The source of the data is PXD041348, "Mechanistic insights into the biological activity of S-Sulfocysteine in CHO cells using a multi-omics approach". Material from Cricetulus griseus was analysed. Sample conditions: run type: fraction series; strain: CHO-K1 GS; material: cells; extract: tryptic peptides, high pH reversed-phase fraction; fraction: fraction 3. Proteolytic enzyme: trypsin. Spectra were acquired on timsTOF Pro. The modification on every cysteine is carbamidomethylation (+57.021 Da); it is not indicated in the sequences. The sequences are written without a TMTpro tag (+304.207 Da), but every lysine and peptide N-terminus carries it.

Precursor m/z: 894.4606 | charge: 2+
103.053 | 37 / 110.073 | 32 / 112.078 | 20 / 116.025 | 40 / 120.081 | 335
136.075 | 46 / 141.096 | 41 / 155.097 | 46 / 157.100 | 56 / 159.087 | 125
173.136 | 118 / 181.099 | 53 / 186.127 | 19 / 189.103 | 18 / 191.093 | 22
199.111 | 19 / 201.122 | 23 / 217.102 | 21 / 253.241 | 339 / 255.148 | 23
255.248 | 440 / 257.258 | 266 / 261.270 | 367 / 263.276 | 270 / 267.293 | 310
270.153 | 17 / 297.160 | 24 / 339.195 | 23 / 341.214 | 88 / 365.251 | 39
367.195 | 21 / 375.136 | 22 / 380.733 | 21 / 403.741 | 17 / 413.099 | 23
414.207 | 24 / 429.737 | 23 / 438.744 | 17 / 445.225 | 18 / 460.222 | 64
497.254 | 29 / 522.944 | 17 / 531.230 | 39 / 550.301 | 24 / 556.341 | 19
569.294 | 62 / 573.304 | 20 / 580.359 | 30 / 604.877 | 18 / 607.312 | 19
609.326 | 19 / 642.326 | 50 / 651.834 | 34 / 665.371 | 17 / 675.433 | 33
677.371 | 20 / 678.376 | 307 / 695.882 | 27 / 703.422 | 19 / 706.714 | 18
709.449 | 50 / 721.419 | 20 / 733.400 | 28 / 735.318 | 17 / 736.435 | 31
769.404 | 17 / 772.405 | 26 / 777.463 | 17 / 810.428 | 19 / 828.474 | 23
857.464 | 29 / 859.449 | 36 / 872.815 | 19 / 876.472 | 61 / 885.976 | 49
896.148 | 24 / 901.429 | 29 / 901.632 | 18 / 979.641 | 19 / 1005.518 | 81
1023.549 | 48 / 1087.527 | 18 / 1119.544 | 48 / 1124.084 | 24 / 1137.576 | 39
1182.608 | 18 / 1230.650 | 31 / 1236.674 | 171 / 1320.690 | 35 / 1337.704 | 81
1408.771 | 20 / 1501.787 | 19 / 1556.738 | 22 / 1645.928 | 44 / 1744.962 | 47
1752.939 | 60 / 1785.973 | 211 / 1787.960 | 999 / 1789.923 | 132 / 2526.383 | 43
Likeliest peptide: STGGAPTFNVTVTMT (prob. 75%)
Observed mass: 1786.907 Da
Marked peaks:
immonium F	120.081
b5	678.376
b7	876.472
b8-H2O	1005.518
b8	1023.549
b9	1137.576
b10	1236.674
b11-NH3	1320.690
b11	1337.704